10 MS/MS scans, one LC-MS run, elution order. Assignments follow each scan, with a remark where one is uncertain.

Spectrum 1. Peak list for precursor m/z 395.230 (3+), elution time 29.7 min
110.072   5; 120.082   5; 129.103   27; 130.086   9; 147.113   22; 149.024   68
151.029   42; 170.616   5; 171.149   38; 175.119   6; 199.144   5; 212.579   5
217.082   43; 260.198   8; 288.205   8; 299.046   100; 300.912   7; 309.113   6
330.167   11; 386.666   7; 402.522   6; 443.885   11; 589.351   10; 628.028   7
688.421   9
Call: no reliable match

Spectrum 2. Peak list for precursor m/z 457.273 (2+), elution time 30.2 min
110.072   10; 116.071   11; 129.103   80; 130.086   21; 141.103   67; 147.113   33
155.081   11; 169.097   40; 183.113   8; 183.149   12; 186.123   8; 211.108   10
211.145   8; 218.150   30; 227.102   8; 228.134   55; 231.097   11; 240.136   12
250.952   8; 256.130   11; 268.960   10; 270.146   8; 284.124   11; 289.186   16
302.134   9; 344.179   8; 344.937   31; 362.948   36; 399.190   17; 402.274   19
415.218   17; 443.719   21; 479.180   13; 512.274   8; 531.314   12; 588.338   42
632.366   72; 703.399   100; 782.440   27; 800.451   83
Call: IPAKDIEK, probability 0.75
Fragment matches:
  147.11 y(1)
  632.37 y(5)
  703.40 y(6)
  800.45 y(7)
  211.15 b(2)
  129.10 y(1)-H2O
  130.09 y(1)-NH3
  782.44 y(7)-H2O
  183.15 a(2)

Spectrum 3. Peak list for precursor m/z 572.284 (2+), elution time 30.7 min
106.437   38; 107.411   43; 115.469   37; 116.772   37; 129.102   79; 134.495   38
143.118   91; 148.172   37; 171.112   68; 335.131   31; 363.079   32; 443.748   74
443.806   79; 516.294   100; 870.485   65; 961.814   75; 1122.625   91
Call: no confident match

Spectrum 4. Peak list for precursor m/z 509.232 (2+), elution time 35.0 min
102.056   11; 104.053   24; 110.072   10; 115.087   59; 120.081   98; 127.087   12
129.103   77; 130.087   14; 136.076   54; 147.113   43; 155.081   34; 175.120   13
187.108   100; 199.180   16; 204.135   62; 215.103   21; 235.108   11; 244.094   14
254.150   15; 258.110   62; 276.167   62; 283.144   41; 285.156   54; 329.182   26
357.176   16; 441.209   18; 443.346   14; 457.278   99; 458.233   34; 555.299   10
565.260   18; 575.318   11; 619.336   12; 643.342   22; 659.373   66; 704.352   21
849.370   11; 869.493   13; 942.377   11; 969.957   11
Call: not identified

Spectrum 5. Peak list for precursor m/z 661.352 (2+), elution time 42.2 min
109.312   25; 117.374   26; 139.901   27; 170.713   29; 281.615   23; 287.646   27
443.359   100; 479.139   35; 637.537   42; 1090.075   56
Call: no peptide assigned

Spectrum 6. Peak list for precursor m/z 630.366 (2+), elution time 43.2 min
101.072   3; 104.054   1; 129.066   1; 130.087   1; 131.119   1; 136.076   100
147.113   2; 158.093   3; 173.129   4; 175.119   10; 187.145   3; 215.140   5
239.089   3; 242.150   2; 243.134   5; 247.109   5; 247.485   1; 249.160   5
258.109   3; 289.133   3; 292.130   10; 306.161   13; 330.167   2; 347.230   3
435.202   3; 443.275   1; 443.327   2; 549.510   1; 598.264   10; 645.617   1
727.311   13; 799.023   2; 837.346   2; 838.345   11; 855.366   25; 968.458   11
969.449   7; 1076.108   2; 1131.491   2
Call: not identified
Part of the spectrum fits: GAYLQEYEMR (2+), giving b(2) 129.07, y(1) 175.12, b(3) 292.13, y(2) 306.16, y(3) 435.20, y(4) 598.26, y(5) 727.31, y(6) 855.37

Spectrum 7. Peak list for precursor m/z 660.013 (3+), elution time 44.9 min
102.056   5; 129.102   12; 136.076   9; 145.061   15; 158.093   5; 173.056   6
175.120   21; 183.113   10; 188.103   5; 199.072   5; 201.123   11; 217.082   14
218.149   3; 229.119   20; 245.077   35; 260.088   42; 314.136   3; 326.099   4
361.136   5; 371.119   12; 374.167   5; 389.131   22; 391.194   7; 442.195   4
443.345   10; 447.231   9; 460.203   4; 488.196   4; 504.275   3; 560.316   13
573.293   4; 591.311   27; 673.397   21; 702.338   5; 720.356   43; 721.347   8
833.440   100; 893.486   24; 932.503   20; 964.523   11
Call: no peptide assigned
Part of the spectrum fits: SGDEVIESLSER (2+), giving b(2) 145.06, y(1) 175.12, b(3) 260.09, b(4) 389.13, y(3) 391.19, b(5) 488.20, y(4) 504.28, y(5) 591.31, y(6) 720.36, y(7) 833.44, y(8) 932.50

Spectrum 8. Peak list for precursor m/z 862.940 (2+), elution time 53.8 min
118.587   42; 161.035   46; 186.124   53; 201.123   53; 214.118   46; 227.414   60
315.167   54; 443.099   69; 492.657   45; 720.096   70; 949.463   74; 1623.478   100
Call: unidentified

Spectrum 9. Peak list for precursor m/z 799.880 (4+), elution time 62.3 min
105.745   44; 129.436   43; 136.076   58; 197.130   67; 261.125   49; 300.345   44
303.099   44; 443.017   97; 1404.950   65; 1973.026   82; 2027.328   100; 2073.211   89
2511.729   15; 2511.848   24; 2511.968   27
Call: no peptide assigned

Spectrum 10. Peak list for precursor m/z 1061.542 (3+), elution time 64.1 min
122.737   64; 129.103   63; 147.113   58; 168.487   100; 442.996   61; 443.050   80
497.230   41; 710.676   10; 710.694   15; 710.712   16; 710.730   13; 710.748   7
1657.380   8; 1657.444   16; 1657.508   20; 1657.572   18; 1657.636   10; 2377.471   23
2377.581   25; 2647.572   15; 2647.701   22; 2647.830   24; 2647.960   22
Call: no reliable match

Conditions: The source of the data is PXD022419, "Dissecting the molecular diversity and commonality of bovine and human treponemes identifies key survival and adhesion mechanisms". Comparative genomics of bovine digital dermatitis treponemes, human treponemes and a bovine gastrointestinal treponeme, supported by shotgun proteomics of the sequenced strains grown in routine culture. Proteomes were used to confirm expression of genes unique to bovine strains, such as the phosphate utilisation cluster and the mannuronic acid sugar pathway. Sample conditions: material: cell pellet. Cleaved with trypsin. The measurements were made on Q Exactive.